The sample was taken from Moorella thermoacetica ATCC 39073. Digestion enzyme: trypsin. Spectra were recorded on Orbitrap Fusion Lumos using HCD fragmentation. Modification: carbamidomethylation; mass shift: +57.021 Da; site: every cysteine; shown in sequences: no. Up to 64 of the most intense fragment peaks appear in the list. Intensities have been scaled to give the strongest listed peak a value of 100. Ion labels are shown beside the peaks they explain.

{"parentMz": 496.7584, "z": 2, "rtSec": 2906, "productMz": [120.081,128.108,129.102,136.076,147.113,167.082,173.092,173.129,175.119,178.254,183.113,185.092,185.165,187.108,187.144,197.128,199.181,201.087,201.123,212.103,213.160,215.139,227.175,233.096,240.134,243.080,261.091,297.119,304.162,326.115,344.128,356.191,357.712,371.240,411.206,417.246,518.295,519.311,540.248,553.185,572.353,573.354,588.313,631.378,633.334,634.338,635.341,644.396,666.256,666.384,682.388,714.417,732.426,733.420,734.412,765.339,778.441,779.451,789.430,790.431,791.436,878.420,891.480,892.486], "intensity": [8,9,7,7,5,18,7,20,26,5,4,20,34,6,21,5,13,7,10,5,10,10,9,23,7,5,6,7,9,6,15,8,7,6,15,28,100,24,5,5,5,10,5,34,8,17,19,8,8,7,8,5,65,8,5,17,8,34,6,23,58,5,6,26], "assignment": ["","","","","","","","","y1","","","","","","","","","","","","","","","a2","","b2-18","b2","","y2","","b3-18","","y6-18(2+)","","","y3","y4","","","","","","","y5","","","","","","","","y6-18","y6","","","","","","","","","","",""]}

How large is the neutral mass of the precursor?
991.502 Da, from (m/z − 1.00728) × 2.

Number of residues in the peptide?
8 amino acid residues.

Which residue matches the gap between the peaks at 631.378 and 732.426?
Delta = 101.048; match: threonine (T) (residue mass 101.048).

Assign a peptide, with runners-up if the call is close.
  EMTLTLER | secure

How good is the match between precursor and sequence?
That is an error of +1.4 ppm, since the calculated m/z is 496.7577.